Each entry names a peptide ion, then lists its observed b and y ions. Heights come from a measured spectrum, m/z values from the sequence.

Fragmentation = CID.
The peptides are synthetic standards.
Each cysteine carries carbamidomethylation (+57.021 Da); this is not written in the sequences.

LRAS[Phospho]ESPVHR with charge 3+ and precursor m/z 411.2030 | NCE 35
156.593, 50 "y2++"
175.119, 140 "y1+"
206.127, 10 "y3++"
254.653, 1000 "y4++"
270.192, 100 "b2+"
298.169, 910 "y5++"
312.178, 350 "y2+"
341.230, 30 "b3+"
362.655, 180 "b6++"
446.190, 20 "y7++"
481.708, 10 "y8++"
508.299, 590 "y4+"
529.245, 40 "b9++"
559.759, 10 "y9++"
595.331, 20 "y5+"
637.271, 90 "b5+"
724.303, 110 "b6+"

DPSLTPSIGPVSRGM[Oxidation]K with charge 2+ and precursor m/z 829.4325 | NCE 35
413.203, 20 "b4+"
514.251, 50 "b5+"
572.811, 30 "y11++"
594.303, 20 "y5+"
623.335, 40 "y12++"
679.877, 30 "y13++"
698.336, 10 "b7+"
723.393, 50 "y14++"
756.380, 30 "b15++"
771.919, 1000 "y15++"
790.424, 40 "y7+"
811.420, 280 "b8+"
847.445, 60 "y8+"
960.530, 10 "y9+"
1047.562, 20 "y10+"
1144.614, 160 "y11+"
1245.662, 70 "y12+"

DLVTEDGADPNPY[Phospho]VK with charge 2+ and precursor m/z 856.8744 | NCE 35
246.181, 10 "y2+"
328.187, 110 "b3+"
429.234, 80 "b4+"
489.211, 50 "y3+"
492.215, 10 "y8++"
520.726, 60 "y9++"
558.277, 140 "b5+"
578.240, 30 "y10++"
586.264, 870 "y4+"
642.761, 160 "y11++"
673.304, 150 "b6+"
693.285, 330 "y12++"
700.307, 170 "y5+"
730.325, 110 "b7+"
742.819, 290 "y13++"
797.359, 1000 "y6+"
799.361, 230 "y14++"
801.362, 560 "b8+"
912.386, 640 "y7+"
916.389, 510 "b9+"
983.423, 130 "y8+"
1013.442, 40 "b10+"
1040.445, 220 "y9+"
1127.485, 740 "b11+"
1155.472, 230 "y10+"
1224.538, 60 "b12+"
1284.514, 60 "y11+"
1385.562, 260 "y12+"
1467.568, 90 "b13+"
1566.636, 190 "b14+"

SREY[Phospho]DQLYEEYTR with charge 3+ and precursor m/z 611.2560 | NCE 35
175.119, 10 "y1+"
244.140, 20 "b2+"
276.167, 50 "y2+"
349.161, 40 "y5++"
373.183, 20 "b3+"
430.153, 50 "b6++"
430.693, 390 "y6++"
439.230, 200 "y3+"
486.695, 570 "b7++"
551.264, 30 "y8++"
568.273, 1000 "y4+"
616.213, 10 "b4+"
632.748, 130 "b9++"
697.315, 720 "y5+"
730.292, 20 "y10++"
731.240, 30 "b5+"
778.801, 160 "b11++"
794.814, 30 "y11++"
829.325, 90 "b12++"
859.298, 140 "b6+"
860.378, 460 "y6+"
872.864, 20 "y12++"
972.382, 240 "b7+"
973.463, 150 "y7+"
1135.446, 40 "b8+"

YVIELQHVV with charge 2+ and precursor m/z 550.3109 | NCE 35
217.155, 90 "y2+"
263.139, 190 "b2+"
354.214, 60 "y3+"
376.223, 60 "b3+"
419.245, 90 "y7++"
442.237, 170 "b7++"
468.779, 30 "y8++"
482.272, 130 "y4+"
491.771, 1000 "b8++"
505.266, 80 "b4+"
595.356, 80 "y5+"
618.350, 50 "b5+"
724.399, 170 "y6+"
746.408, 40 "b6+"
837.483, 420 "y7+"
883.467, 220 "b7+"
982.536, 70 "b8+"

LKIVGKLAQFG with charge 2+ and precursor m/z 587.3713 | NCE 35
223.108, 70 "y2+"
242.186, 270 "b2+"
256.184, 10 "b5++"
320.231, 10 "b6++"
332.195, 20 "y6++"
351.166, 40 "y3+"
355.270, 230 "b3+"
410.240, 10 "y8++"
412.292, 20 "b8++"
422.203, 30 "y4+"
454.339, 290 "b4+"
466.782, 20 "y9++"
476.321, 170 "b9++"
511.360, 70 "b5+"
530.829, 280 "y10++"
535.287, 190 "y5+"
549.855, 320 "b10++"
639.455, 100 "b6+"
663.382, 50 "y6+"
720.404, 540 "y7+"
752.539, 80 "b7+"
819.472, 710 "y8+"
823.576, 120 "b8+"
932.556, 1000 "y9+"
951.635, 170 "b9+"

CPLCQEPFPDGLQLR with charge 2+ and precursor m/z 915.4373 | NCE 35
288.203, 20 "y2+"
371.175, 160 "b3+"
399.727, 10 "y7++"
416.262, 60 "y3+"
529.346, 10 "y4+"
531.205, 90 "b4+"
586.367, 350 "y5+"
659.264, 80 "b5+"
701.394, 20 "y6+"
730.354, 40 "y12++"
786.896, 50 "y13++"
788.307, 370 "b6+"
798.447, 500 "y7+"
835.422, 60 "y14++"
885.359, 30 "b7+"
945.515, 40 "y8+"
1032.428, 200 "b8+"
1042.568, 1000 "y9+"
1171.611, 200 "y10+"
1244.507, 150 "b10+"
1299.669, 120 "y11+"
1301.529, 20 "b11+"
1414.613, 40 "b12+"
1459.700, 170 "y12+"
1542.672, 10 "b13+"
1572.784, 30 "y13+"
1655.756, 30 "b14+"

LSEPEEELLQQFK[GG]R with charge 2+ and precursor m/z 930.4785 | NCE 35
417.257, 140 "y2+"
556.261, 20 "b5+"
564.325, 300 "y3+"
652.852, 40 "y9++"
685.304, 40 "b6+"
692.384, 520 "y4+"
717.373, 10 "y10++"
765.899, 1000 "y11++"
814.346, 80 "b7+"
820.442, 680 "y5+"
830.420, 60 "y12++"
873.936, 330 "y13++"
933.526, 80 "y6+"
1040.515, 80 "b9+"
1046.611, 270 "y7+"
1168.573, 80 "b10+"
1175.653, 190 "y8+"
1296.632, 50 "b11+"
1304.696, 110 "y9+"
1433.738, 20 "y10+"
1443.700, 30 "b12+"
1530.791, 80 "y11+"
1685.838, 80 "b13+"

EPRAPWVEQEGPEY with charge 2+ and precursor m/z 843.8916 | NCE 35
311.124, 25 "y2+"
383.204, 75 "b3+"
408.177, 950 "y3+"
418.724, 50 "b7++"
454.241, 125 "b4+"
465.198, 1000 "y4+"
594.241, 675 "y5+"
611.796, 50 "b10++"
640.307, 100 "b11++"
722.299, 950 "y6+"
730.844, 175 "y12++"
737.373, 275 "b6+"
753.355, 800 "b13++"
779.370, 150 "y13++"
836.441, 175 "b7+"
851.342, 225 "y7+"
950.410, 725 "y8+"
965.484, 350 "b8+"
1093.542, 300 "b9+"
1136.490, 50 "y9+"
1222.585, 450 "b10+"
1233.542, 600 "y10+"
1279.607, 250 "b11+"
1304.579, 125 "y11+"